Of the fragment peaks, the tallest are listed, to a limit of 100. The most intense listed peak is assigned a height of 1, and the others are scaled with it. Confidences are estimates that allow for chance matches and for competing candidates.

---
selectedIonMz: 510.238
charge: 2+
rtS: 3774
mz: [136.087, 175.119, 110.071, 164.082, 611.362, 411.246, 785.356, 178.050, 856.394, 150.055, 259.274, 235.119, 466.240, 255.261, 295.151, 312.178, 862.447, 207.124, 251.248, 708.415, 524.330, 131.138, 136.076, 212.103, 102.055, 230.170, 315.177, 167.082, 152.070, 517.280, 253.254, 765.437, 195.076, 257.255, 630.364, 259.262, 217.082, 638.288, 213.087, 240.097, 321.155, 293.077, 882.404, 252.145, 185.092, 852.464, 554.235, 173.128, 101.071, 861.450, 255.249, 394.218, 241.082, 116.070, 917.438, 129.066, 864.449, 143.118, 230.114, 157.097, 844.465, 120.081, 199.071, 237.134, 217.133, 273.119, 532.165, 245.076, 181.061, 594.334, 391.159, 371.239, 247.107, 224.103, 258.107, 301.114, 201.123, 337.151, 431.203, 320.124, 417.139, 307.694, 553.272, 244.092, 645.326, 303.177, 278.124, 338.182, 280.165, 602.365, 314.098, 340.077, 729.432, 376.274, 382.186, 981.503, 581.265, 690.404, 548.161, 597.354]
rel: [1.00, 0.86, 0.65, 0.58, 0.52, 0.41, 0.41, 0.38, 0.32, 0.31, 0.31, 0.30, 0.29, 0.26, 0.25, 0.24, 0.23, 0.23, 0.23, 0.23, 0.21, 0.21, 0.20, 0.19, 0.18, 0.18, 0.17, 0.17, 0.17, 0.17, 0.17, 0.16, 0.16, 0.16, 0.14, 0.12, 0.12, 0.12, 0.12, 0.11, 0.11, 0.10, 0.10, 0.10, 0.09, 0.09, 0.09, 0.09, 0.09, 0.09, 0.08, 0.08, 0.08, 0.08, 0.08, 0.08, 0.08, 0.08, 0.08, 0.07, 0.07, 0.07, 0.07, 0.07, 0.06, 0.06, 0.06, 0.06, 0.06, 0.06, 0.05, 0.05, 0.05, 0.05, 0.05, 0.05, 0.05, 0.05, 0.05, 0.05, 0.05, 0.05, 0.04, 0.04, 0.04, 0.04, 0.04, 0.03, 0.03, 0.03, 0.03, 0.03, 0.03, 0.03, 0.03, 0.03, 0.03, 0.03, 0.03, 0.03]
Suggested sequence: [Delta:H(2)C(2)]-HAFGDQYR
Certainty: 85%
Modified residues: an acetaldehyde adduct on the N-terminus; Monoisotopic mass: 1018.4621 Da; Share of listed intensity explained: 37%; Cleavages seen: 7 of 7; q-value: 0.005; Residues the ladder does not order: none
Ions assigned:
  101.071 imm. Q
  110.071 imm. H
  120.081 imm. F
  136.076 imm. Y
  136.087 a1+
  164.082 b1+
  175.119 y1+
  207.124 a2+
  235.119 b2+
  301.114 int(GDQ)
  320.124 int(FGD)
  321.155 y2-NH3+
  338.182 y2+
  382.186 b3+
  391.159 int(AFGD)
  466.240 y3+
  554.235 b5+
  581.265 y4+
  638.288 y5+
  785.356 y6+
  856.394 y7+

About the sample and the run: The biological material was derived from Mytilus galloprovincialis. The digest was prepared with trypsin. Instrument for these spectra: LTQ Orbitrap Elite.